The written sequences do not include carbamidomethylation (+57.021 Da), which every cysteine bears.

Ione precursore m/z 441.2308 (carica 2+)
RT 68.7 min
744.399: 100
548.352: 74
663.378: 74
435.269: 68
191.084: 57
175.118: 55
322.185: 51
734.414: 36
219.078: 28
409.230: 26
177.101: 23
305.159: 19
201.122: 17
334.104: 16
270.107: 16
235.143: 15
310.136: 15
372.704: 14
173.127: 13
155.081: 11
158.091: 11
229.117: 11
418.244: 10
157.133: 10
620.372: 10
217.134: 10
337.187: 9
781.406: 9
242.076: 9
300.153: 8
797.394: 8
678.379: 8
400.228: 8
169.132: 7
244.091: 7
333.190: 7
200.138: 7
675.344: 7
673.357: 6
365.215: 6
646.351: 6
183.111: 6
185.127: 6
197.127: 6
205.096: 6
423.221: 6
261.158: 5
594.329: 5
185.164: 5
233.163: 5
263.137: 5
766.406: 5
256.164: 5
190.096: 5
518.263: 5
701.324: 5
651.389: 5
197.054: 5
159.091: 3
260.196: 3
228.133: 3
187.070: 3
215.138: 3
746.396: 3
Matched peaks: 175.118 is y1+ +R | 322.185 is y2+ +F | 435.269 is y3+ +L | 548.352 is y4+ +I | 663.378 is y5+ +D | 734.414 is y6+ +A | 219.078 is b2+ +M[Oxidation]A | 334.104 is b3+ +D | 158.091 is y1-NH3+ | 305.159 is y2-NH3+ | 418.244 is y3-NH3+ | 646.351 is y5-NH3+ | 155.081 is b2-CH4SO+ | 270.107 is b3-CH4SO+ | 191.084 is a2+ | 409.230 is prec-CH4SO++ | 187.070 is internal AD | 201.122 is internal DI-CO | 229.117 is internal DI | 233.163 is internal LF-CO | 261.158 is internal LF | 300.153 is internal ADI
Leading candidate: M[Oxidation]ADILFR
Chance of being right: 0.99
Chemical formula: C39H64N10O11S
Theoretical neutral mass: 880.4477 Da
Precursor error: -0.7 ppm
Matched intensity: 60%
Cleavages seen: 6 of 6
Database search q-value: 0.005
Measured neutral mass: 880.447 Da
Residues whose order the peaks leave open: none

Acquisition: The protease used was trypsin. The instrument used was Q Exactive.